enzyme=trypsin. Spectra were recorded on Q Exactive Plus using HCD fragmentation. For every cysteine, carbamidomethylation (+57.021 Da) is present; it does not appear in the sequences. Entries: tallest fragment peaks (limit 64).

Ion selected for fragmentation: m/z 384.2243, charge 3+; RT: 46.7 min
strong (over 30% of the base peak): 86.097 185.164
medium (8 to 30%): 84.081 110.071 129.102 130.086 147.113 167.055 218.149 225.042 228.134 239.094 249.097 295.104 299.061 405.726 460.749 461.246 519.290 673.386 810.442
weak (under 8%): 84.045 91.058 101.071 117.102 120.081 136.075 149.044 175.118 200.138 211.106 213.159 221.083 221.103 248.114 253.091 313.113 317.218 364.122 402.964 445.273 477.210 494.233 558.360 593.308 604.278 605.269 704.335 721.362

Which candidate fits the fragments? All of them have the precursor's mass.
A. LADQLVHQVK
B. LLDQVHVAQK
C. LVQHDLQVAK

(C)
Count of matched b and y ions: 2 for A, 3 for B and 11 for C.

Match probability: 0.99
Labelled peaks: [(84.045, "Imm-Q-NH3"), (84.081, "Imm-K-NH3"), (86.097, "Imm-L/I"), (101.071, "Imm-Q"), (110.071, "Imm-H"), (129.102, "y1-H2O"), (130.086, "y1-NH3"), (147.113, "y1"), (185.164, "a2"), (200.138, "y2-H2O"), (213.159, "b2"), (218.149, "y2"), (228.134, "internal VQ"), (253.091, "internal HD"), (317.218, "y3"), (405.726, "y7++"), (445.273, "y4"), (460.749, "y8-H2O++"), (461.246, "b4-NH3"), (494.233, "internal QHDL"), (519.290, "y9++"), (558.360, "y5"), (593.308, "b5"), (673.386, "y6"), (810.442, "y7")]